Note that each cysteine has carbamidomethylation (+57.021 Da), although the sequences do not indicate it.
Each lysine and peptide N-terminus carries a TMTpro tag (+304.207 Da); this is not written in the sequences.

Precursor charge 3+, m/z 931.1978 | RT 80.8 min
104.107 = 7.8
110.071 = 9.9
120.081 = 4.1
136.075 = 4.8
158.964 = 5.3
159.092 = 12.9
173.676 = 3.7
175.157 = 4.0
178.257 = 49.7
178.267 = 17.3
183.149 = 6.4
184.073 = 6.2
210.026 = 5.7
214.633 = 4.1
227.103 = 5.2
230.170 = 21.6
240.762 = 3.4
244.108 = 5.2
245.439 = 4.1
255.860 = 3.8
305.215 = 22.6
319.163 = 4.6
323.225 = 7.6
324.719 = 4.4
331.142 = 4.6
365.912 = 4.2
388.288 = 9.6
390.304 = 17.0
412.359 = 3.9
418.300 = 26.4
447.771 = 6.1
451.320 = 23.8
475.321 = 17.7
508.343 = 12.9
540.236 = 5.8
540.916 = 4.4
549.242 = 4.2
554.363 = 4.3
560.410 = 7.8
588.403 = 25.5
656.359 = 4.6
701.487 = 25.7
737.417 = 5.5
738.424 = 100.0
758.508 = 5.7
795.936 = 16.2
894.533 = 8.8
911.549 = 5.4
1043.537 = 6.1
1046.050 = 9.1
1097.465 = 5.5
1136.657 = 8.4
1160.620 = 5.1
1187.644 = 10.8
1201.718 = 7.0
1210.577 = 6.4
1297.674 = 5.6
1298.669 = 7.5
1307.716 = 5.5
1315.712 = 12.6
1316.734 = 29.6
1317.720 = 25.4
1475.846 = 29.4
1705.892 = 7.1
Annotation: 227.103 = PE internal; 305.215 = tag ion; 390.304 = a1; 418.300 = b1; 447.771 = y5^2; 451.320 = y1; 475.321 = b2; 560.410 = a3; 588.403 = b3; 701.487 = b4; 738.424 = y10^2; 758.508 = b5; 795.936 = y11^2; 894.533 = y5; 1046.050 = y17^2; 1136.657 = y7; 1187.644 = y20^2; 1201.718 = b10; 1316.734 = b11; 1475.846 = y10; 1705.892 = y12
ID: IGIIGGTGLDDPEILEGRTEK (99%)
Formula: C110[13C]14H209N27[15N]4O40
Calculated monoisotopic mass: 2790.5624 Da
Error: +3.3 ppm
Share of listed intensity explained: 54%
Backbone bonds with an ion: 11 of 20
Species: Mus musculus
Observed mass: 2790.572 Da
Residues whose order the peaks leave open: G6-L9, P12-I14, L15-E16, G17-E20

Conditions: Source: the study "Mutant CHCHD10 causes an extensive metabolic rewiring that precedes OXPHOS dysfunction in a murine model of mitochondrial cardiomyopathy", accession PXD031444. The sample was taken from Mus musculus. Sample details: material: heart. Digested with trypsin. Note that the data were acquired on Orbitrap Fusion Lumos with HCD fragmentation.